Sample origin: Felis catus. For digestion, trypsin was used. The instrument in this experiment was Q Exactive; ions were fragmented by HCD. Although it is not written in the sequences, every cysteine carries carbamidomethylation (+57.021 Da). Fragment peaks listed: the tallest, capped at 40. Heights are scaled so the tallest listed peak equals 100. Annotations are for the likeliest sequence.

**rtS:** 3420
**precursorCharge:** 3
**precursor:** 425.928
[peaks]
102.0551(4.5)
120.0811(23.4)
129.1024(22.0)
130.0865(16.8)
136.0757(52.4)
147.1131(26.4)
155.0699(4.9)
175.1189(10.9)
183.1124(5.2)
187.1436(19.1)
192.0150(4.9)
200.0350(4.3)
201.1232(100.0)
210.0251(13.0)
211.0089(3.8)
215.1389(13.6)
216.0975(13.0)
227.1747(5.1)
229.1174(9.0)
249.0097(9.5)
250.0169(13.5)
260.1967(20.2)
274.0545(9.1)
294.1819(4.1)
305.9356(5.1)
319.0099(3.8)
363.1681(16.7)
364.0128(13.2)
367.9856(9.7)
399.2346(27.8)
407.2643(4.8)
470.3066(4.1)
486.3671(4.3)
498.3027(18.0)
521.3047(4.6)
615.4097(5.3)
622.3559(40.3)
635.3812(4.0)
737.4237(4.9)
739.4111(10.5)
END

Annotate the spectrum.
136.0757 immonium Y, 399.2346 b3, 147.1131 y1, 129.1024 y1-H2O, 260.1967 y2, 187.1436 y3++, 498.3027 b4, 130.0865 y1-NH3, 615.4097 y5, 102.0551 immonium E, 486.3671 y4, 470.3066 a4

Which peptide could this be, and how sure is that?
#1 RLEVYELLLK | 99%

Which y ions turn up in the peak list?
y1, y2, y3, y4 and y5.